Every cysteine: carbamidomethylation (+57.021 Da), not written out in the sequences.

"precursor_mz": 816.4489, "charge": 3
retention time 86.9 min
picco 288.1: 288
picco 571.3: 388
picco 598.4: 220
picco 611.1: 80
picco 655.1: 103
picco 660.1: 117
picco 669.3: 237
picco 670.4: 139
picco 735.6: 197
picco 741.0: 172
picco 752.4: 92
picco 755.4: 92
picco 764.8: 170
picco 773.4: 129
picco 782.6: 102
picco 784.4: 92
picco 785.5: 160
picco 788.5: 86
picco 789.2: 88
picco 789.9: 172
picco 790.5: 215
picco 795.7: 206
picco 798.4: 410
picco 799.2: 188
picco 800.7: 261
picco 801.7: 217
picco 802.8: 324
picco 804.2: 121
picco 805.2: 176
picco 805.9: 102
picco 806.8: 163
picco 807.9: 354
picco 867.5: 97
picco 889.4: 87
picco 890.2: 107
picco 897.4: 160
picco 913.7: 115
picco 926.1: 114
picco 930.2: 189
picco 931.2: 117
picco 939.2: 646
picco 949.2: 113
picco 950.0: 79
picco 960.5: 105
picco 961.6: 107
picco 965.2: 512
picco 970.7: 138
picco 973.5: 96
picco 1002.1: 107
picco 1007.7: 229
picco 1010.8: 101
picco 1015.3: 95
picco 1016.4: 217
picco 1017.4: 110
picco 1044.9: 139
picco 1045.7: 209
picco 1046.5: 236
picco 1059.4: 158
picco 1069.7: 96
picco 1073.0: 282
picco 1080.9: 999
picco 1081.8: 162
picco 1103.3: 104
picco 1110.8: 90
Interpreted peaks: 288.1 = y2 | 571.3 = y5 | 598.4 = b5 | 752.4 = b7 | 798.4 = y7 | 799.2 = y7 isotope | 867.5 = b8 | 889.4 = b17^2+ | 913.7 = y8 | 939.2 = b18^2+ | 970.7 = y9 | 1069.7 = y10 | 1080.9 = b21^2+
ID: [+43.0058]-ARDIVPGDIVEVAVGDKVPADIR (25%) / [+43.0058]-ARDIVPGDIVEVAVGDKVPADLR (10%)
Precursor neutral mass: 2446.325 Da

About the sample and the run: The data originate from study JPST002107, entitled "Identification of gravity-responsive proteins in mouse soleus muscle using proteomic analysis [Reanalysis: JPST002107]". The sample analysed here came from Mus musculus. The protease used was trypsin. Peptides were fragmented with CID and the spectra were recorded on LTQ Orbitrap Elite. Fragment masses are of low resolution, good to about 0.5 m/z.